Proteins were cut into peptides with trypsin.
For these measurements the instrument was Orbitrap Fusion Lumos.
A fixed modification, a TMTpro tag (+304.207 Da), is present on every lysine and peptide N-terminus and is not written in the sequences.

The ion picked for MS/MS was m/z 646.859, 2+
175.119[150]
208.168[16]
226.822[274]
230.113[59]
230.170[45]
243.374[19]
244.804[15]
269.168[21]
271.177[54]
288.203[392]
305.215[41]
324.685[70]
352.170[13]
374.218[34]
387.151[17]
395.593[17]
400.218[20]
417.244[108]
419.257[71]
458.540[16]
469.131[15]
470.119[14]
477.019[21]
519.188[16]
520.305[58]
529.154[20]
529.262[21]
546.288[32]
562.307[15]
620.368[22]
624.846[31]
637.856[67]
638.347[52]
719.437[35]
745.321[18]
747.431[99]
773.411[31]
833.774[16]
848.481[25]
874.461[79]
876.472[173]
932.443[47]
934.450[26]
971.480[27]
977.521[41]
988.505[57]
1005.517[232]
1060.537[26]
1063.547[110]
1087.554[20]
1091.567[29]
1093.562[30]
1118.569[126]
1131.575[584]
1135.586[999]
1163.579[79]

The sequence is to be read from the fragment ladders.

The precursor has m/z 646.859 and charge 2+, which gives a neutral mass of 1291.703 Da.

y-ion ladder, read starting at the C-terminus, from H2O plus a proton (19.018):
y1 175.119: +156.101 = R
y2 288.203: +113.084 = L/I
y3 417.244: +129.041 = E
y4 546.288: +129.044 = E
y6 773.411: +227.123 = possibly A + R, or L/I + N, or Q + V
y7 874.461: +101.050 = T
Gap from the last y ion to MH+: 418.25 = N with the terminal +304.21

The b series is read from the N-terminus and starts from a proton (1.007):
b1 419.257: +418.250 = N with the terminal +304.21
b2 520.305: +101.048 = T
b4 747.431: +227.126 = possibly A + R, or L/I + N, or Q + V
b5 876.472: +129.041 = E
b6 1005.517: +129.045 = E
Subtract the last b ion from the whole peptide (MH+, less water): 269.18 = possibly L/I + R

So far the sequence reads NT[gap 227.126]EELR, with masses in place of the unread parts. Leu and Ile weigh the same, so both are written L.

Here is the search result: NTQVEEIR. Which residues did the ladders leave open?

227.126 = QV (calculated 227.127)
Whole peptide: calculated 1291.706 Da, measured 1291.703.

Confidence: near certain
Assignments:
y1	175.119
y2-NH3	271.177
y2	288.203
tag ion	305.215
y3-NH3	400.218
y3	417.244
b1	419.257
b2	520.305
y4-NH3	529.262
y4	546.288
a3	620.368
prec-H2O++	637.856
prec-NH3++	638.347
a4	719.437
b4	747.431
y6	773.411
a5	848.481
y7	874.461
b5	876.472
a6	977.521
b6	1005.517